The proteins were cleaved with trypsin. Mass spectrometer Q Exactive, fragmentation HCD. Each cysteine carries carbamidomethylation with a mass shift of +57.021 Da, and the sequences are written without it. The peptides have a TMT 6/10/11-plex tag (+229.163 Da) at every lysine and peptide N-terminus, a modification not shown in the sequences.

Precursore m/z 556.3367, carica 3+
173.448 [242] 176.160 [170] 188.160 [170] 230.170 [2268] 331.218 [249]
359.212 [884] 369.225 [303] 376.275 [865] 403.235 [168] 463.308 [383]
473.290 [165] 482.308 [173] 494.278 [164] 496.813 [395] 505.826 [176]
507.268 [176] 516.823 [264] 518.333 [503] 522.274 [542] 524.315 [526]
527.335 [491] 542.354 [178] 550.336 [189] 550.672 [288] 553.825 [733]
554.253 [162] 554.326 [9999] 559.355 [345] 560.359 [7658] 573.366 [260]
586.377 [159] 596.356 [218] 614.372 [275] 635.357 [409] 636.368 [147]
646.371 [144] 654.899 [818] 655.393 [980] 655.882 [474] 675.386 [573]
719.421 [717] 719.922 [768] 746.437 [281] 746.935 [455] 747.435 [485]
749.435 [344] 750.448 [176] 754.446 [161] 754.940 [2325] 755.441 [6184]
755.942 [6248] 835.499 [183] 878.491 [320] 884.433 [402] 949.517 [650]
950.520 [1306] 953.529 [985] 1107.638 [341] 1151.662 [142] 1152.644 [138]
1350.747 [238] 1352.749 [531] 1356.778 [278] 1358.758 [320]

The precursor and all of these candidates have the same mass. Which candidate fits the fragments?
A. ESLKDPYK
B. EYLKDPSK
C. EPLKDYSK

B, EYLKDPSK. Matched b and y ions stand at 4 for A, 14 for B and 5 for C.

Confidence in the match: secure
Marked peaks: 554.33 -> b5(2+), 560.36 -> y3, 230.17 -> cleaved tag, 359.21 -> b1, 376.28 -> y1, 654.90 -> y7(2+), 675.39 -> y4, 522.27 -> b2, 635.36 -> b3, 496.81 -> b4(2+), 463.31 -> y2, 749.44 -> int YLKD, 1107.64 -> b5, 550.67 -> p-H2O(3+) isotope, 516.82 -> y5(2+), 573.37 -> y6(2+), 331.22 -> a1, 550.34 -> p-H2O(3+), 542.35 -> y3-H2O, 473.29 -> int KD, 494.28 -> a2, 586.38 -> int LKD, 646.37 -> b7(2+)